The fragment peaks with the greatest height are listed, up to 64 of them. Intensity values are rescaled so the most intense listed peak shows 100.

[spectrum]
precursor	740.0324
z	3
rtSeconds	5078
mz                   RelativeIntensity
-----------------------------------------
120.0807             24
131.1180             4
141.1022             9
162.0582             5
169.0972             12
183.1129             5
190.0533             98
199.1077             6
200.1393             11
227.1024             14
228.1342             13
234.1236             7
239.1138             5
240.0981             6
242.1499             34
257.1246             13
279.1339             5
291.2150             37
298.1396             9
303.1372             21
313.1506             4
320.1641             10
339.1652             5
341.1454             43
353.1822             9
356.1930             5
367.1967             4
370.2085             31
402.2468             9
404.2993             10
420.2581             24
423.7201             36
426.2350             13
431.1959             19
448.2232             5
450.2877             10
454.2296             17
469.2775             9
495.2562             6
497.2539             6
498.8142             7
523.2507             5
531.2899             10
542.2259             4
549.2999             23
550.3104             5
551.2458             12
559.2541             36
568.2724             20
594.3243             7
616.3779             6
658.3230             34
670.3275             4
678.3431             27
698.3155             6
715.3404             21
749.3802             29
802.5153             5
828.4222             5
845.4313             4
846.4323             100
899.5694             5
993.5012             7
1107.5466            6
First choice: (+42.01)-M(+15.99)LQQVPENINFPAEEEK(+144.10)
Confidence in the match: confident
Modifications: acetylation on the N-terminus, oxidation on M1 and an iTRAQ 4-plex tag on K17 | Elemental formula: C94[13C]3H152N23[15N]O33S | Theoretical neutral mass: 2217.0745 Da | Error: +0.4 ppm | Cleavages seen: 13 of 16 | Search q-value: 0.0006 | Protein match: Isoleucine--tRNA ligase, cytoplasmic (IARS1, P41252) | Position in protein: 1-17
Marked peaks:
120.0807 imm F
141.1022 internal PA-CO
162.0582 a(1)
169.0972 internal PA
190.0533 b(1)
199.1077 internal PE-CO
200.1393 internal QV-CO
227.1024 internal PE
228.1342 internal QV
242.1499 internal LQ
257.1246 internal QQ
291.2150 y(1)
298.1396 internal PAE
303.1372 b(2)
341.1454 internal PEN
356.1930 internal QQV
367.1967 b(3)-CH4SO
370.2085 internal LQQ
402.2468 y(2)-H2O
420.2581 y(2)
423.7201 y(6)^2
431.1959 b(3)
454.2296 internal QVPE
469.2775 internal LQQV
495.2562 b(4)-CH4SO
497.2539 y(7)^2
531.2899 y(3)-H2O
542.2259 b(4)-NH3
549.2999 y(3)
559.2541 b(4)
568.2724 internal PENIN
594.3243 b(5)-CH4SO
658.3230 b(5)
678.3431 y(4)
715.3404 internal PENINF
749.3802 y(5)
828.4222 y(6)-H2O
846.4323 y(6)
993.5012 y(7)
1107.5466 y(8)

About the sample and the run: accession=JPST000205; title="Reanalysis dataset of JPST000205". In terms of species, the sample is from Homo sapiens. The sample: strain: HCT116; material: cells; health: colorectal cancer; itraq mix: metastatic clone (116, 117) vs non-metastatic parent clone (114, 115). Proteins were proteolysed with trypsin. The data come from LTQ Orbitrap Velos.